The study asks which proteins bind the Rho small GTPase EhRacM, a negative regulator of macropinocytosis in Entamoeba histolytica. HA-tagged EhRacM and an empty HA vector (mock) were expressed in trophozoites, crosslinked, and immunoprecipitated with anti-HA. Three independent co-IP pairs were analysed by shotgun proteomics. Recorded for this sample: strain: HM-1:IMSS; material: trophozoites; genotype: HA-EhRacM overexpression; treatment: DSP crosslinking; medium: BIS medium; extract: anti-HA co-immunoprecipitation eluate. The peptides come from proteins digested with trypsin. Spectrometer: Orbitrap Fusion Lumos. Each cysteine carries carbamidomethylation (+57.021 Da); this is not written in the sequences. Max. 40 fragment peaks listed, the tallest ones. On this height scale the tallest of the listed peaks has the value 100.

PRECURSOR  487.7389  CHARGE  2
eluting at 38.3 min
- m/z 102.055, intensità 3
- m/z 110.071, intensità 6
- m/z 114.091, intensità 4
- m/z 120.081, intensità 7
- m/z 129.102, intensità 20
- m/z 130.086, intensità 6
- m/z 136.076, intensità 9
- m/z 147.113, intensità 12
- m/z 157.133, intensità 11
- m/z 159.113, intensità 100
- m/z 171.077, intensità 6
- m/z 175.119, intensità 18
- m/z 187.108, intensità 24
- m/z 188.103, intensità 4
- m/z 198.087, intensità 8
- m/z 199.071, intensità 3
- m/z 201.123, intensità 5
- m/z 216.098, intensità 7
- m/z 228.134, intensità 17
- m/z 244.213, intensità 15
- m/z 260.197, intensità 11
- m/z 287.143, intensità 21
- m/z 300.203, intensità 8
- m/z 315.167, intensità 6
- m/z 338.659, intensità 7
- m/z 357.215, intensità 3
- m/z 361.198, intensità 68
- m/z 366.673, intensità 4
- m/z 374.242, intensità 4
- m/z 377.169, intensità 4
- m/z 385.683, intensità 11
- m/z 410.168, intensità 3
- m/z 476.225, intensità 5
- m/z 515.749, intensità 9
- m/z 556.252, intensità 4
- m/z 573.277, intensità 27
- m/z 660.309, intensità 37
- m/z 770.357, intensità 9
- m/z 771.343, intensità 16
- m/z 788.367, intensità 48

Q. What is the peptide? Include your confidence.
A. SVQSPDWR
Confidence: high

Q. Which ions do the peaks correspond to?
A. 159.113 a2, 175.119 y1, 187.108 b2, 188.103 int. QS-CO, 198.087 int. QS-H2O, 216.098 int. QS, 228.134 int. VQ, 287.143 y4²⁺, 315.167 b3, 361.198 y2, 385.683 y6-H2O²⁺, 476.225 y3, 556.252 y4-NH3, 573.277 y4, 660.309 y5, 770.357 y6-H2O, 771.343 y6-NH3, 788.367 y6